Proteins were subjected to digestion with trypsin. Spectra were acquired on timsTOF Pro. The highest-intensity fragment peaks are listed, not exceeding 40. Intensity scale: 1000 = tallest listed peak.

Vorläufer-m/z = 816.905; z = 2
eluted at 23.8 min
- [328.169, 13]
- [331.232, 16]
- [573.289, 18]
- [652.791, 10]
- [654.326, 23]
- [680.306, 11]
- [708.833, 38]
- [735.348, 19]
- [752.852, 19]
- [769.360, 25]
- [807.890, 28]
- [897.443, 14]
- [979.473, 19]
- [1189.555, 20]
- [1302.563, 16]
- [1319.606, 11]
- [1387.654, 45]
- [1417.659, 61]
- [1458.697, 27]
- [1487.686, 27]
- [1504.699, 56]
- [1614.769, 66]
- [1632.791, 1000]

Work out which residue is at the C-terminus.
K, that is, lysine.

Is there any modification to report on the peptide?
Yes, namely carbamidomethylation on C9.

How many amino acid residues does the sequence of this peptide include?
It has 13 residues.

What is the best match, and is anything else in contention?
{"KSVEEYKDC[+57.0215]YLAK": "confident"}

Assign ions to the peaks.
331.232 y_3+, 654.326 y_5+, 769.360 y_6+, 897.443 y_7+, 1189.555 y_9+, 1417.659 y_11+, 1504.699 y_12+, 752.852 y_12++, 573.289 b_5+, 979.473 b_8+, 1302.563 b_10+, 1487.686 y_12-NH3+, 807.890 prec-H2O++, 1632.791 prec+

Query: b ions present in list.
b5, b8 and b10.